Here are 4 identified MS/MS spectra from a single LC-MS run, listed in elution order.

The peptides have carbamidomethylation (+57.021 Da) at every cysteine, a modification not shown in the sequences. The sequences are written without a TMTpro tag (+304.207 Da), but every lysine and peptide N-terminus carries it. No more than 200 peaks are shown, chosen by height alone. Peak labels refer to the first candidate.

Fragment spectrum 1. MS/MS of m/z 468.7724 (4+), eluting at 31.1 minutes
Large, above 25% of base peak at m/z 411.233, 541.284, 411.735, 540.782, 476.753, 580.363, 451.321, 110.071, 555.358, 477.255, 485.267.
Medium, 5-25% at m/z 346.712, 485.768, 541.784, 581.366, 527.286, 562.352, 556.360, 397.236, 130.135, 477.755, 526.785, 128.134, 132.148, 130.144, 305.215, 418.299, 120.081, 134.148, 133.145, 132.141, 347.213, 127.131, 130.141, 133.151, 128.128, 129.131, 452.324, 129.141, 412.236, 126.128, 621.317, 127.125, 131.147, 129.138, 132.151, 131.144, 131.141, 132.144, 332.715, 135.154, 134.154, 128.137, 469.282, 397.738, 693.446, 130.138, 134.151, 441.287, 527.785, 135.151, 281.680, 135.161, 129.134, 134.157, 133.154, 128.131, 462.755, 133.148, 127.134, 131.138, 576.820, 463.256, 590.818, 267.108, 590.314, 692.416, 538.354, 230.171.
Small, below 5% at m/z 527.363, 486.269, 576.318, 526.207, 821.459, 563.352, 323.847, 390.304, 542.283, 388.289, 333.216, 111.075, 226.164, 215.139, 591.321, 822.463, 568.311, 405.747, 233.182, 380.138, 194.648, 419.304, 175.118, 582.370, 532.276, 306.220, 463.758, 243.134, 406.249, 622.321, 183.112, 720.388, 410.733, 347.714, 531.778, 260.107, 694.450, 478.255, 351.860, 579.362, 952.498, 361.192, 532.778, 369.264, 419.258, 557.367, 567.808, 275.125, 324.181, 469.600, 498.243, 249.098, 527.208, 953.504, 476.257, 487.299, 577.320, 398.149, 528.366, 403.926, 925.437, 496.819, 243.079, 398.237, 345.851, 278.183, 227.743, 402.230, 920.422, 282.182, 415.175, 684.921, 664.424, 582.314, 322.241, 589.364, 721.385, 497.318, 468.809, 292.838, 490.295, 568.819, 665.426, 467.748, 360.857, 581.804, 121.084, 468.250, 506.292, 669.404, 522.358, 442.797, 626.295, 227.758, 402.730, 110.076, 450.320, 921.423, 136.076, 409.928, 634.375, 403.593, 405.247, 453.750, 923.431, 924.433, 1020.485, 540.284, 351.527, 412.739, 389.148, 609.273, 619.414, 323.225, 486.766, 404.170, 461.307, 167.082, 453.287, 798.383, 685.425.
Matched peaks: y1 +K 451.321; y1++ 226.164; y2 +E 580.363; y3 +L 693.446; b1 +I 418.299; b2 +H 555.358; b2++ 278.183; b3 +H 692.416; b3++ 346.712; b4 +E 821.459; b4++ 411.233; b5 +M 952.498; b5++ 476.753; b6++ +Q 540.782; b6+++ 360.857; b7++ +V 590.314; y2-H2O 562.352; y2-H2O++ 281.680; y7-NH3++ 582.314; b4-H2O++ 402.230; b6-H2O++ 531.778; b7-NH3++ 581.804; a1 390.304; a2 527.363; a3 664.424; internal LE-CO 215.139; internal LE 243.134; internal HE-H2O 249.098; internal MQ 260.107; internal HE 267.108; internal HH 275.125; internal HEM-H2O 380.138; internal EMQ 389.148; internal HEM 398.149; internal HHE 404.170; internal HEMQ 526.207; imm H 110.071; tag ion 305.215; tag reporter 126.128; tag reporter 127.125; tag reporter 127.131; tag reporter 127.134; tag reporter 128.128; tag reporter 128.131; tag reporter 128.134; tag reporter 128.137; tag reporter 129.131; tag reporter 129.134; tag reporter 129.138; tag reporter 129.141; tag reporter 130.135; tag reporter 130.138; tag reporter 130.141; tag reporter 130.144; tag reporter 131.138; tag reporter 131.141; tag reporter 131.144; tag reporter 131.147; tag reporter 132.141; tag reporter 132.144; tag reporter 132.148; tag reporter 132.151; tag reporter 133.145; tag reporter 133.148; tag reporter 133.151; tag reporter 133.154; tag reporter 134.148; tag reporter 134.151; tag reporter 134.154; tag reporter 134.157; tag reporter 135.151; tag reporter 135.154; tag reporter 135.161; imm H isotope 111.075; y2-H2O++ isotope 282.182; tag ion isotope 306.220; b3++ isotope 347.213; b3++ 2nd isotope 347.714; b4-H2O++ isotope 402.730; b4++ isotope 411.735; b4++ 2nd isotope 412.236; b4++ 3rd isotope 412.739; b1 isotope 419.304; y1 isotope 452.324; b5++ isotope 477.255; b5++ 2nd isotope 477.755; b5++ 3rd isotope 478.255; internal HEMQ isotope 527.208; a2 isotope 528.366; b6-H2O++ isotope 532.276; b6-H2O++ 2nd isotope 532.778; b6++ isotope 541.284; b6++ 2nd isotope 541.784; b6++ 3rd isotope 542.283; b2 isotope 556.360; b2 2nd isotope 557.367; y2-H2O isotope 563.352; y2 isotope 581.366; y2 2nd isotope 582.370; b7++ isotope 590.818; b7++ 2nd isotope 591.321; y3 isotope 694.450; b4 isotope 822.463; b5 isotope 953.504
Ranked matches: {"IHHEMQVLEK": 0.99}
Share of listed intensity explained: 79%
Bond coverage: 9 of 9
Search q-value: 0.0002
Taxon: Homo sapiens
Order taken from the database: none

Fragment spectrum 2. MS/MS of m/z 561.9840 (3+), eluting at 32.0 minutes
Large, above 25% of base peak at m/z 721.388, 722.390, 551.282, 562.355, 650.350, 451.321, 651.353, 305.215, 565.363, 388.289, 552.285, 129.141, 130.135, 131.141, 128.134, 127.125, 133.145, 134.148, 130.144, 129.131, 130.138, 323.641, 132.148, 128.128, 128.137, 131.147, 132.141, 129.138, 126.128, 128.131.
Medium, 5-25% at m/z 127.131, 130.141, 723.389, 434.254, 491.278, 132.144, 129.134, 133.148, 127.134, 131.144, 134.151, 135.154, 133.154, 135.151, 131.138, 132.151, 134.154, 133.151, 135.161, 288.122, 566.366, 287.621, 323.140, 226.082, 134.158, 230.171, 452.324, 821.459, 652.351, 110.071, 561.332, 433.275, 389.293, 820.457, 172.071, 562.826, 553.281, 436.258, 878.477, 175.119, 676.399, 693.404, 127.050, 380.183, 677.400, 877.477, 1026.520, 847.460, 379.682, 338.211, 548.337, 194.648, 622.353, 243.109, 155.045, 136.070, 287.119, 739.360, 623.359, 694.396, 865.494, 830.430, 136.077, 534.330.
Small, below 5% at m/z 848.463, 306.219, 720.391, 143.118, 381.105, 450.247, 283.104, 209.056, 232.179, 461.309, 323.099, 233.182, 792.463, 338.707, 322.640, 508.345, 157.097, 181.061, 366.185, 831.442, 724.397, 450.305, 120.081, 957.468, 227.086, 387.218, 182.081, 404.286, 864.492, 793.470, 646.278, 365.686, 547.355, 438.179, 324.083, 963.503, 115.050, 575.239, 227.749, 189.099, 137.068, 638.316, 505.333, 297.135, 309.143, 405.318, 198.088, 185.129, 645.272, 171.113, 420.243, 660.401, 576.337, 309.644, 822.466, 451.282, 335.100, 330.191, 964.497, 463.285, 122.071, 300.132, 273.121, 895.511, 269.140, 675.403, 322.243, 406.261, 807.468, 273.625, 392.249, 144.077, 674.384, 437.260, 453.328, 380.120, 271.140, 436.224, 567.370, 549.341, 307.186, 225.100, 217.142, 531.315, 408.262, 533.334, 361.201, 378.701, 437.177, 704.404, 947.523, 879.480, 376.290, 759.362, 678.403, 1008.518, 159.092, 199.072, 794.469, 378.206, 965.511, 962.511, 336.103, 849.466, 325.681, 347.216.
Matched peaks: y1 +K 451.321; y2 +N 565.363; y3++ +Q 347.216; y4 +N 807.468; y5 +G 864.492; b1 +M 436.258; b2 +D 551.282; b3 +V 650.350; b4 +A 721.388; b5 +V 820.457; b6 +G 877.477; y2-H2O 547.355; y2-NH3 548.337; y3-NH3 676.399; y5-NH3 847.460; a1 408.262; a3 622.353; a5 792.463; internal VA-CO 143.118; internal GN-CO 144.077; internal VG 157.097; internal VA 171.113; internal GN 172.071; internal NQ 243.109; internal VGN 271.140; internal GNQ 300.132; tag ion 305.215; tag reporter 126.128; tag reporter 127.125; tag reporter 127.131; tag reporter 127.134; tag reporter 128.128; tag reporter 128.131; tag reporter 128.134; tag reporter 128.137; tag reporter 129.131; tag reporter 129.134; tag reporter 129.138; tag reporter 129.141; tag reporter 130.135; tag reporter 130.138; tag reporter 130.141; tag reporter 130.144; tag reporter 131.138; tag reporter 131.141; tag reporter 131.144; tag reporter 131.147; tag reporter 132.141; tag reporter 132.144; tag reporter 132.148; tag reporter 132.151; tag reporter 133.145; tag reporter 133.148; tag reporter 133.151; tag reporter 133.154; tag reporter 134.148; tag reporter 134.151; tag reporter 134.154; tag reporter 134.158; tag reporter 135.151; tag reporter 135.154; tag reporter 135.161; tag ion isotope 306.219; b1 isotope 437.260; y1 isotope 452.324; y1 2nd isotope 453.328; y2-NH3 isotope 549.341; b2 isotope 552.285; y2 isotope 566.366; y2 2nd isotope 567.370; b3 isotope 651.353; b3 2nd isotope 652.351; b4 isotope 722.390; b4 2nd isotope 723.389; b4 3rd isotope 724.397; a5 isotope 793.470; a5 2nd isotope 794.469; y5-NH3 isotope 848.463; y5-NH3 2nd isotope 849.466; b6 isotope 878.477; b6 2nd isotope 879.480
Ranked matches: {"MDVAVGNQNK": 0.99}
Share of listed intensity explained: 70%
Bond coverage: 9 of 9
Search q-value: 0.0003
Taxon: Homo sapiens
Order taken from the database: none

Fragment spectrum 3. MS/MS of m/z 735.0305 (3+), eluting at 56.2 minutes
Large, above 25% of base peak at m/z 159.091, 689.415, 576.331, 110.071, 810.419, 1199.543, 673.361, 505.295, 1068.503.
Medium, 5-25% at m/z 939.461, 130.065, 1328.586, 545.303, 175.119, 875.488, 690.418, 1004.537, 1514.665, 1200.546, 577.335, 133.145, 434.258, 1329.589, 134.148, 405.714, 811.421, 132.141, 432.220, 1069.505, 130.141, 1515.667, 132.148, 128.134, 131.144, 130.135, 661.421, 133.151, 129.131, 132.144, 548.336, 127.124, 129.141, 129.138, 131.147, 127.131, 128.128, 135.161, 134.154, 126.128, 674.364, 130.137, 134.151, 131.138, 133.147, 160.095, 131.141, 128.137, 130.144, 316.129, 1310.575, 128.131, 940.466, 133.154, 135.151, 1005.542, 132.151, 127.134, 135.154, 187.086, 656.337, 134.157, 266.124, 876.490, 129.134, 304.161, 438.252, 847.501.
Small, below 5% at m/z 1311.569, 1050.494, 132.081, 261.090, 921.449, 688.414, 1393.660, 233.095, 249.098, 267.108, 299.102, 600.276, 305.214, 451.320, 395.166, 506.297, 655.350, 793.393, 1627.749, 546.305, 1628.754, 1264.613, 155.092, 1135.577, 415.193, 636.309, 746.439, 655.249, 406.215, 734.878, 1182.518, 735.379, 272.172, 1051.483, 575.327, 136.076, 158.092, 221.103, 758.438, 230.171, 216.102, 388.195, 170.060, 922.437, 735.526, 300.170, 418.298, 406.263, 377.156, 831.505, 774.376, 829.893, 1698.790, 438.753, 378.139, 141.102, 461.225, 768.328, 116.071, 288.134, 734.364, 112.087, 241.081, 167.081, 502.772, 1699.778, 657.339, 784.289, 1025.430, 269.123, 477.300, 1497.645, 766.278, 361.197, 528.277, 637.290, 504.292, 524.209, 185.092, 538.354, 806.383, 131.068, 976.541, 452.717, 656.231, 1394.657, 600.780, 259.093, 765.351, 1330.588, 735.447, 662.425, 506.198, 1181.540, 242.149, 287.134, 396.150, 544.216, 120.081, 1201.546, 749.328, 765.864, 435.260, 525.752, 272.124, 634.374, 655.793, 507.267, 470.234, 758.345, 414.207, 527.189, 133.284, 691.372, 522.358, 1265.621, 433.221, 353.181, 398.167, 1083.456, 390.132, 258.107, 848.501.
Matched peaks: y1 +R 175.119; y2 +E 304.161; y3 +Q 432.220; y4 +L 545.303; y5 +Q 673.361; y6 +H 810.419; y6++ 405.714; y7 +E 939.461; y7++ 470.234; y8 +E 1068.503; y9 +M 1199.543; y9++ 600.276; y10 +E 1328.586; y11 +W 1514.665; y12 +L 1627.749; y13 +A 1698.790; b1 +E 434.258; b2 +A 505.295; b3 +A 576.331; b4 +L 689.415; b5 +W 875.488; b6 +E 1004.537; b7 +M 1135.577; b8 +E 1264.613; b9 +E 1393.660; b10++ +H 765.864; b11++ +Q 829.893; y1-NH3 158.092; y2-NH3 287.134; y3-H2O 414.207; y3-NH3 415.193; y4-NH3 528.277; y5-H2O 655.350; y5-NH3 656.337; y6-NH3 793.393; y7-H2O 921.449; y7-NH3 922.437; y7-H2O++ 461.225; y8-H2O 1050.494; y8-NH3 1051.483; y8-H2O++ 525.752; y9-H2O 1181.540; y9-NH3 1182.518; y10-H2O 1310.575; y10-H2O++ 655.793; y11-NH3 1497.645; y11-NH3++ 749.328; a1 406.263; a2 477.300; a3 548.336; a4 661.421; a5 847.501; a6 976.541; internal EM-CO 233.095; internal EE-H2O 241.081; internal QL 242.149; internal EH-H2O 249.098; internal QE 258.107; internal EE 259.093; internal EM 261.090; internal HQ 266.124; internal EH 267.108; internal WE-CO 288.134; internal LW 300.170; internal WE 316.129; internal EHQ-H2O 377.156; internal EEH-H2O 378.139; internal EME 390.132; internal EHQ 395.166; internal EEH 396.150; internal HQLQ 507.267; internal EEHQ 524.209; internal MEEH 527.189; imm H 110.071; imm R-NH3 112.087; imm W 159.091; tag ion 305.214; tag reporter 126.128; tag reporter 127.124; tag reporter 127.131; tag reporter 127.134; tag reporter 128.128; tag reporter 128.131; tag reporter 128.134; tag reporter 128.137; tag reporter 129.131; tag reporter 129.134; tag reporter 129.138; tag reporter 129.141; tag reporter 130.135; tag reporter 130.137; tag reporter 130.141; tag reporter 130.144; tag reporter 131.138; tag reporter 131.141; tag reporter 131.144; tag reporter 131.147; tag reporter 132.141; tag reporter 132.144; tag reporter 132.148; tag reporter 132.151; tag reporter 133.145; tag reporter 133.147; tag reporter 133.151; tag reporter 133.154; tag reporter 134.148; tag reporter 134.151; tag reporter 134.154; tag reporter 134.157; tag reporter 135.151; tag reporter 135.154; tag reporter 135.161; imm W isotope 160.095; y6++ isotope 406.215; y3 isotope 433.221; b1 isotope 435.260; b2 isotope 506.297; y4 isotope 546.305; b3 isotope 577.335; y9++ isotope 600.780; y5-NH3 isotope 657.339; a4 isotope 662.425; y5 isotope 674.364; b4 isotope 690.418; y6 isotope 811.421; a5 isotope 848.501; b5 isotope 876.490; y7 isotope 940.466; b6 isotope 1005.542; y8 isotope 1069.505; y9 isotope 1200.546; y9 2nd isotope 1201.546; b8 isotope 1265.621; y10-H2O isotope 1311.569; y10 isotope 1329.589; y10 2nd isotope 1330.588; b9 isotope 1394.657; y11 isotope 1515.667; y12 isotope 1628.754
Ranked matches: {"EAALWEMEEHQLQER": 0.99}
Share of listed intensity explained: 88%
Bond coverage: 14 of 14
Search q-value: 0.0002
Taxon: Homo sapiens
Order taken from the database: none

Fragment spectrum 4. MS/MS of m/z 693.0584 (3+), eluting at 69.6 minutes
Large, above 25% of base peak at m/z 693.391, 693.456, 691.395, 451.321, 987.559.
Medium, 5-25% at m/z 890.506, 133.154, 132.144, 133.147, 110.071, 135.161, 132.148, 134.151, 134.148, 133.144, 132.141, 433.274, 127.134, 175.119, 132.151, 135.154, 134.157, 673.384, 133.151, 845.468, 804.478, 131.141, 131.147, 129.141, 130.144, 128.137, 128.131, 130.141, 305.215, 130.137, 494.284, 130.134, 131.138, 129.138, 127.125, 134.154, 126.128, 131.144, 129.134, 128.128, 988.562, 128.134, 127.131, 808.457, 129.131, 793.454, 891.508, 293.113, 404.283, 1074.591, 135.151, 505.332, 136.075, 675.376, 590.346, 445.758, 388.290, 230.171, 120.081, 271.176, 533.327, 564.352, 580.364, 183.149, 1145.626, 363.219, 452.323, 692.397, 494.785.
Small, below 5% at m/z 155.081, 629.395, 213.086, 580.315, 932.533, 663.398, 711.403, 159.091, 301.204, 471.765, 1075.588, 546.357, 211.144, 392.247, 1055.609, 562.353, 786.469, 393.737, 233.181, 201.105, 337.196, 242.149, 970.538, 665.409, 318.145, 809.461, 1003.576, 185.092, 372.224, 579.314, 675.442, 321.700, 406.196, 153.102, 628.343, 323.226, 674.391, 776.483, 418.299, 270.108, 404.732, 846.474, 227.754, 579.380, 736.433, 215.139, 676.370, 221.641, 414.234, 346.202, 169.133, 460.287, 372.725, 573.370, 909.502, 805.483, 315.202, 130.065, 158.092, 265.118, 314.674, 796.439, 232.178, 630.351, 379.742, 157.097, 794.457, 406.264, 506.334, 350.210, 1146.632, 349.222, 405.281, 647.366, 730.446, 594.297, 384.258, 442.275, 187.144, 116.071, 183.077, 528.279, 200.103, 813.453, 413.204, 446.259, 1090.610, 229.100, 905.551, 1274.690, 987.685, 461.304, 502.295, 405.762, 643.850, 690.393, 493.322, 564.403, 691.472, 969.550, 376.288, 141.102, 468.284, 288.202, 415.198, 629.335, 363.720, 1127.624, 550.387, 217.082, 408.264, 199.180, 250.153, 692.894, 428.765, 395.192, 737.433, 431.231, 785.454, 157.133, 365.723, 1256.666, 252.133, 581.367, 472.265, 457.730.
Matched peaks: y1 +R 175.119; y2 +L 288.202; y4 +TA 460.287; y5 +L 573.370; y6 +Y 736.433; y7 +G 793.454; y8 +P 890.506; y8++ 445.758; y9 +P 987.559; y9++ 494.284; y10 +S 1074.591; y11 +A 1145.626; b1 +V 404.283; b2 +E 533.327; b3 +G 590.346; b4 +T 691.395; b5 +L 804.478; b6 +Q 932.533; b7 +A 1003.576; b8 +S 1090.610; y1-NH3 158.092; y2-NH3 271.176; y4-H2O 442.275; y4-H2O++ 221.641; y9-H2O 969.550; y9-NH3 970.538; y11-H2O 1127.624; y12-NH3 1256.666; y12-H2O++ 628.343; b4-H2O 673.384; b5-H2O 786.469; a1 376.288; a2 505.332; a3 562.353; a4 663.398; a5 776.483; internal PG 155.081; internal SP-CO 157.097; internal SP 185.092; internal TL-CO 187.144; internal QA 200.103; internal TL 215.139; internal LQ 242.149; internal PPG 252.133; internal PGY 318.145; internal TLQA 414.234; internal PPGY 415.198; internal PGYL 431.231; internal PPGYL 528.279; imm Y 136.075; tag ion 305.215; tag reporter 126.128; tag reporter 127.125; tag reporter 127.131; tag reporter 127.134; tag reporter 128.128; tag reporter 128.131; tag reporter 128.134; tag reporter 128.137; tag reporter 129.131; tag reporter 129.134; tag reporter 129.138; tag reporter 129.141; tag reporter 130.134; tag reporter 130.137; tag reporter 130.141; tag reporter 130.144; tag reporter 131.138; tag reporter 131.141; tag reporter 131.144; tag reporter 131.147; tag reporter 132.141; tag reporter 132.144; tag reporter 132.148; tag reporter 132.151; tag reporter 133.144; tag reporter 133.147; tag reporter 133.151; tag reporter 133.154; tag reporter 134.148; tag reporter 134.151; tag reporter 134.154; tag reporter 134.157; tag reporter 135.151; tag reporter 135.154; tag reporter 135.161; y8++ isotope 446.259; y9++ isotope 494.785; a2 isotope 506.334; b4-H2O isotope 674.391; b4 isotope 692.397; y6 isotope 737.433; y7 isotope 794.457; b5 isotope 805.483; y8 isotope 891.508; y9 isotope 988.562; y10 isotope 1075.588; y11 isotope 1146.632
Ranked matches: {"VEGTLQASPPGYLTALR": 0.99}
Share of listed intensity explained: 64%
Bond coverage: 15 of 16
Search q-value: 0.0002
Taxon: Homo sapiens
Order taken from the database: T14-A15

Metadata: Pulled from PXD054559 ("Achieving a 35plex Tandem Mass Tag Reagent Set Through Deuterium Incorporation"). The origin of the sample is Homo sapiens. The sample: material: cells. Protein cleavage by trypsin. Dissociation method: HCD.